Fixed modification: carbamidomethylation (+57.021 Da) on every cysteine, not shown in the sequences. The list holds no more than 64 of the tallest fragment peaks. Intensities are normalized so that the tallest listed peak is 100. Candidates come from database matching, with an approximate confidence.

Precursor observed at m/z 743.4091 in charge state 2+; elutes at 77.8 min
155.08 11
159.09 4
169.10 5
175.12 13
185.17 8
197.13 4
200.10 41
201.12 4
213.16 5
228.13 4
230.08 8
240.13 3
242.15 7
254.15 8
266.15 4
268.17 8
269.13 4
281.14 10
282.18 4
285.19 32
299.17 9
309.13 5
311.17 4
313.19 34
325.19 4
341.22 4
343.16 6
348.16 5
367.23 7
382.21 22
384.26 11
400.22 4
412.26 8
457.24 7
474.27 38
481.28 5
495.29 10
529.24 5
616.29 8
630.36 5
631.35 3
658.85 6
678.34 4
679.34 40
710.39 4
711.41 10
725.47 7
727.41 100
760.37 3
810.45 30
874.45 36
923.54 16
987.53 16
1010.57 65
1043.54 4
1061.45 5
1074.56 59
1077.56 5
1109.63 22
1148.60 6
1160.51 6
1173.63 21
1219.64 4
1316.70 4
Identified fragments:
mz,ion
175.12,y1
474.27,y4
630.36,y6
727.41,y7
874.45,y8
987.53,y9
1074.56,y10
1173.63,y11
200.10,b3
313.19,b4
412.26,b5
457.24,y4-NH3
710.39,y7-NH3
810.45,y8-CH4SO
923.54,y9-CH4SO
1010.57,y10-CH4SO
1109.63,y11-CH4SO
481.28,b6-H2O
285.19,a4
384.26,a5
711.41,precursor-CH4SO²⁺
155.08,internal PG
185.17,internal LV-CO
197.13,internal VP
201.12,internal SI
213.16,internal LV
242.15,internal GAL
254.15,internal PGV
348.16,internal SIM[+15.9949]
Assignment: AGALVSIM[+15.9949]PGVPTTR (very high, 99%)
PTMs: oxidation on M8; Theoretical neutral mass: 1484.8021 Da; Error: +1.0 ppm; Share of listed intensity explained: 72%; Bonds covered: 9 of 14; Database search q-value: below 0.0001

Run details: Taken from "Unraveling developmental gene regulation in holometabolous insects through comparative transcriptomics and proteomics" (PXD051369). The sample was taken from Bombyx mori. The sample: material: whole animal; time: pupa, day 3 post-pupation; stage: pupa. Digestion was done with trypsin. MS/MS on Orbitrap Exploris 480, fragmentation by HCD.